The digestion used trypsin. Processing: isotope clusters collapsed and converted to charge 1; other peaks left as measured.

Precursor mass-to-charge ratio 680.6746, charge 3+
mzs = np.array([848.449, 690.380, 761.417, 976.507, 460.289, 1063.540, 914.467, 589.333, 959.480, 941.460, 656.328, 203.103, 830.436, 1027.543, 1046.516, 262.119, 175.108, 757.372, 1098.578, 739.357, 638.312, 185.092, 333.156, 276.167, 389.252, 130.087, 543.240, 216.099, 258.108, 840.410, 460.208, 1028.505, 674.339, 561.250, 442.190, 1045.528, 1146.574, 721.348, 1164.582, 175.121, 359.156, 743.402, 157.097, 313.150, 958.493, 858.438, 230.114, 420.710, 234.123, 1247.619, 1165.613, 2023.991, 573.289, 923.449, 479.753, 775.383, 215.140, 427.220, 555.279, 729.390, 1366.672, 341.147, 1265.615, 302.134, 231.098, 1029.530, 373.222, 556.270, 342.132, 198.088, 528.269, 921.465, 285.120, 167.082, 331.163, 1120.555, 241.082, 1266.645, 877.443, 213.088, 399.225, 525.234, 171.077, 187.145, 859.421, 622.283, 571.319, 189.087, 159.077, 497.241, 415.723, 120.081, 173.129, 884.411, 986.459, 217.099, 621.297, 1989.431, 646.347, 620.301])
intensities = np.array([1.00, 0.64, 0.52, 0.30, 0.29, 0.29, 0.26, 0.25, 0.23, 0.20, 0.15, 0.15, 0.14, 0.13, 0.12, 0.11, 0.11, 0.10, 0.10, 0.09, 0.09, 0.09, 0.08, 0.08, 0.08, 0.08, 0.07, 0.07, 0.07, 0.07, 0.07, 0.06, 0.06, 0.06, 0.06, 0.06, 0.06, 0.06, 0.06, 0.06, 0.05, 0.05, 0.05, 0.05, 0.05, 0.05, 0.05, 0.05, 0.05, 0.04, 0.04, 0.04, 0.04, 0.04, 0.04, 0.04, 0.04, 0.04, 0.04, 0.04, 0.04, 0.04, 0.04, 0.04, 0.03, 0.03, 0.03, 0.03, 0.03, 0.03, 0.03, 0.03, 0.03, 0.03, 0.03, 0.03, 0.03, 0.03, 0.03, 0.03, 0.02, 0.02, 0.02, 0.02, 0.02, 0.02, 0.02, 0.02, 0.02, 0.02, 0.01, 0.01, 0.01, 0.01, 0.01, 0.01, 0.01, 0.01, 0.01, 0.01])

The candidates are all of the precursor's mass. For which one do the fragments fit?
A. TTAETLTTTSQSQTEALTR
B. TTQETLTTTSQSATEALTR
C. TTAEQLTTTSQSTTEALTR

Answer: B

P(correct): 0.99
Interpreted peaks: y1+ 175.121 | y2+ 276.167 | y3+ 389.252 | y4+ 460.289 | y5+ 589.333 | y6+ 690.380 | y7+ 761.417 | y8+ 848.449 | y9+ 976.507 | y10+ 1063.540 | y11+ 1164.582 | y13+ 1366.672 | b2+ 203.103 | b3+ 331.163 | b4+ 460.208 | b5+ 561.250 | b6+ 674.339 | b7+ 775.383 | y5-H2O+ 571.319 | y7-H2O+ 743.402 | y8-H2O+ 830.436 | y8-H2O++ 415.723 | y9-H2O+ 958.493 | y9-H2O++ 479.753 | y10-H2O+ 1045.528 | y11-H2O+ 1146.574 | y12-H2O+ 1247.619 | b2-H2O+ 185.092 | b3-H2O+ 313.150 | b4-H2O+ 442.190 | b5-H2O+ 543.240 | b6-H2O+ 656.328 | b7-H2O+ 757.372 | b9-H2O+ 959.480 | a2+ 175.108 | SA internal 159.077 | TS-H2O internal 171.077 | TL-CO internal 187.145 | TS internal 189.087 | SQ-H2O internal 198.088 | ET-H2O internal 213.088 | TL internal 215.140 | SQ internal 216.099 | TQ internal 230.114 | ET internal 231.098 | QE internal 258.108 | ATE internal 302.134 | TQE-H2O internal 341.147 | TQE internal 359.156